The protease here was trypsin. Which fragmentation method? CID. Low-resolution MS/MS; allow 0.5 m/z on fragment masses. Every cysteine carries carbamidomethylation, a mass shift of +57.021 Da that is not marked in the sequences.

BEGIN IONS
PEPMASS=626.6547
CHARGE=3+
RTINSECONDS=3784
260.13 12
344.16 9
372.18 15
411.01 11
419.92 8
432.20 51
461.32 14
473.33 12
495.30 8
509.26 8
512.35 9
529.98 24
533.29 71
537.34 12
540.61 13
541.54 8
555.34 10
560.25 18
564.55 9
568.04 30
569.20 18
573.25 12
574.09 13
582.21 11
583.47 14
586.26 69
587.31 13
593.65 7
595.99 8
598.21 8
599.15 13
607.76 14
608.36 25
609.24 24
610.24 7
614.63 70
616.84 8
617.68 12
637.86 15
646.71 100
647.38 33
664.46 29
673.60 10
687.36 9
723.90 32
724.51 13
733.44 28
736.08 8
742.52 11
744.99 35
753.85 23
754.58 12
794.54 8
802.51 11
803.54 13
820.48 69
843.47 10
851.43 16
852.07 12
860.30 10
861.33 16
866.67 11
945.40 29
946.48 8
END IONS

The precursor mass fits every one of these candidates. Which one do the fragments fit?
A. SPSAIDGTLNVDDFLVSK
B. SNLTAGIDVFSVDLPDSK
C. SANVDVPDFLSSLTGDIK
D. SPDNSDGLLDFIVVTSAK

C, SANVDVPDFLSSLTGDIK.

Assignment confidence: almost certain, 99%
Explained peaks: 260.13 (y2+), 344.16 (a4+), 372.18 (b4+), 432.20 (y4+), 473.33 (b9++), 529.98 (b10++), 533.29 (y5+), 573.25 (b11++), 586.26 (b6+), 587.31 (b6+ iso1), 598.21 (y11++), 616.84 (b12++), 646.71 (y12++), 664.46 (b13-H2O++), 673.60 (b13++), 723.90 (b14++), 733.44 (y7+), 744.99 (y14-H2O++), 753.85 (y14++), 794.54 (y15-H2O++), 803.54 (y15++), 820.48 (y8+), 866.67 (b17++), 945.40 (b9+), 946.48 (b9+ iso1)